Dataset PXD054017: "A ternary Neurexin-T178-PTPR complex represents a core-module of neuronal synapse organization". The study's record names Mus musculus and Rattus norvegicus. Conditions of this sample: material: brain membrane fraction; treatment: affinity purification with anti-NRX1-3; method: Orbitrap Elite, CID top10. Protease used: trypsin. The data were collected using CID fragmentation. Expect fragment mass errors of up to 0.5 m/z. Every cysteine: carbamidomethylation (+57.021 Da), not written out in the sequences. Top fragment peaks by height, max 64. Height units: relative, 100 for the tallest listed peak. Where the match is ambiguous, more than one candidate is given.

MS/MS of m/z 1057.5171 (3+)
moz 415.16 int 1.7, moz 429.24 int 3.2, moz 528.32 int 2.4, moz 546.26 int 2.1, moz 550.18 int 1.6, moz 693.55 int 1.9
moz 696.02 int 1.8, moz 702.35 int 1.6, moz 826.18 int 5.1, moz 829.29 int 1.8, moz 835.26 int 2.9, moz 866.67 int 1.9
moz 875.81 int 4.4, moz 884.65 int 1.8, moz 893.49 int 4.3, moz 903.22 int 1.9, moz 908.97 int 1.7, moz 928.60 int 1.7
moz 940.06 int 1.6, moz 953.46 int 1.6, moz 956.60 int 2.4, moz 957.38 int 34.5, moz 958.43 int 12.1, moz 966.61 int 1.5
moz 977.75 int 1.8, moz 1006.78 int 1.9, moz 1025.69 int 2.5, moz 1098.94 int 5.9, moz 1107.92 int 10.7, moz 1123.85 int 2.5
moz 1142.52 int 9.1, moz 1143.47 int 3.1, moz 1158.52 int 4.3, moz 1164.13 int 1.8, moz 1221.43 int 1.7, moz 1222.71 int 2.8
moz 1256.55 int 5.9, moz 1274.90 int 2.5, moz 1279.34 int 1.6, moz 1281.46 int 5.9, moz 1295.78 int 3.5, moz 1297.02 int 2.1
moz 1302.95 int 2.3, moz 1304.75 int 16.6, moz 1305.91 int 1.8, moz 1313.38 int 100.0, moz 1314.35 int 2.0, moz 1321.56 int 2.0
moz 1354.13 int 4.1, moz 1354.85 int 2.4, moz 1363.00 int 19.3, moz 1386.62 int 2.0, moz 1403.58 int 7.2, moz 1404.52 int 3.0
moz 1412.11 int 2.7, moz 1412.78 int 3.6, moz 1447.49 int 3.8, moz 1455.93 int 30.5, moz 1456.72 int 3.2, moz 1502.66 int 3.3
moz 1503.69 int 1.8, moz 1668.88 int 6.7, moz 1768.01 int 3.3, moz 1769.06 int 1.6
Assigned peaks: 1313.38 -> y23++; 957.38 -> y7; 1455.93 -> y26++; 1363.00 -> y24++; 958.43 -> y7 isotope; 1107.92 -> b21++; 1142.52 -> y9; 1403.58 -> y11; 1668.88 -> b16; 1256.55 -> y10; 1502.66 -> y12; 1768.01 -> b17; 429.24 -> b4-H2O; 1143.47 -> y9 isotope; 1404.52 -> y11 isotope; 835.26 -> b16++; 1412.11 -> y25++; 528.32 -> b5-H2O; 546.26 -> b5; 1503.69 -> y12 isotope; 1769.06 -> b17 isotope
Possible identities: {"FISVVPSNFIGHLSGLVFNGQPYM[+15.9949]DQCK": "high, 90%"}
Modifications: oxidation on M24; Mass error: -2.2 ppm; Matched intensity: 68%; Bond coverage: 9 of 27; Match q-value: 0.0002; Precursor neutral mass: 3169.529 Da